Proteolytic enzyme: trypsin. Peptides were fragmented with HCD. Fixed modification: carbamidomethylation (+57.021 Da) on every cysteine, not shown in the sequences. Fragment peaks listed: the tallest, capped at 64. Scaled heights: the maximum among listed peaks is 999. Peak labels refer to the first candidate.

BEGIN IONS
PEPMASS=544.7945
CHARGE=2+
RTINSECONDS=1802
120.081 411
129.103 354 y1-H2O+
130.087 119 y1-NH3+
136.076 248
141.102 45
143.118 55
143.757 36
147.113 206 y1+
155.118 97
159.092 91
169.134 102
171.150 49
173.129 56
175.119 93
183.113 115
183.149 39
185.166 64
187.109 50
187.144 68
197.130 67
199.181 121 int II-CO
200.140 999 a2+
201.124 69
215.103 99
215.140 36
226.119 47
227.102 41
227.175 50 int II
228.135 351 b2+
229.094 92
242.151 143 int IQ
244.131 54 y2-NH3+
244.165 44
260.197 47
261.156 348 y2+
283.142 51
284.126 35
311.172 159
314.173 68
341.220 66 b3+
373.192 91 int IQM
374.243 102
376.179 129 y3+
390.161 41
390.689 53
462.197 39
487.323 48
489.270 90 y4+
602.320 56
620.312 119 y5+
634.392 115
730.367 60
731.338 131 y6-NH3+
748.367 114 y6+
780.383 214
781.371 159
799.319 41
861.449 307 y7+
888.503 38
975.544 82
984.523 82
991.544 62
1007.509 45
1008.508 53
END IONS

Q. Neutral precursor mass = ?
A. Applying (m/z − 1.00728) × 2 yields 1087.574 Da.

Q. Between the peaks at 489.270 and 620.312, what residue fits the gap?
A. Difference 131.042, in line with methionine (M) (residue mass 131.040).

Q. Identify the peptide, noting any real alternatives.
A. NIIQMIDNK
Confidence in the match: 99%
Alternative assignments: none

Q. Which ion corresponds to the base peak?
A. That peak, m/z 200.140, is a2+: the first 2 residues (NI), charge 1+, minus CO.

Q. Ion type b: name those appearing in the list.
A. b2 and b3.

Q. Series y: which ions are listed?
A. y1, y2, y3, y4, y5, y6 and y7.

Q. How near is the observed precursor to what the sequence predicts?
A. By calculation the m/z is 544.7921, which means an error of +4.5 ppm.